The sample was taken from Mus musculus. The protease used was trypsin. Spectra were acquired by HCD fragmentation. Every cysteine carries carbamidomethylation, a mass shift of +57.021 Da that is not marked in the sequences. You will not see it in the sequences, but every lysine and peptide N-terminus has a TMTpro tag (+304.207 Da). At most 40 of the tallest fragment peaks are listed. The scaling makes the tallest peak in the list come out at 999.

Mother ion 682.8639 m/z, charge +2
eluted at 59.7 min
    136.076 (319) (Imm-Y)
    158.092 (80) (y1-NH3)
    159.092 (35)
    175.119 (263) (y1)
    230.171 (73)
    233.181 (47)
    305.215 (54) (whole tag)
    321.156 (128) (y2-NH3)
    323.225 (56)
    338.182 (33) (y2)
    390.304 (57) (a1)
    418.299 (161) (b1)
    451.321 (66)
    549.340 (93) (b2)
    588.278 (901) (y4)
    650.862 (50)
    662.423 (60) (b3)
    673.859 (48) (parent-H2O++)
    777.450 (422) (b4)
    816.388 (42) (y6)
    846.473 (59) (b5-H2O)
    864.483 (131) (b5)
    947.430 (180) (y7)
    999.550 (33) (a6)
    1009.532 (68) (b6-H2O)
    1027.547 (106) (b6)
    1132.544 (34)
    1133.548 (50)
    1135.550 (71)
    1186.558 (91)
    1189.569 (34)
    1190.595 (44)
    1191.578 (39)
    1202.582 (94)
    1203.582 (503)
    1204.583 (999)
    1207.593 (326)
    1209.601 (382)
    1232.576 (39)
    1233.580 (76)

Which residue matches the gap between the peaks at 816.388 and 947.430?
The peaks are 131.042 apart, matching methionine (M) with residue mass 131.040.

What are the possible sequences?
  LMLDSYYR, probability 0.99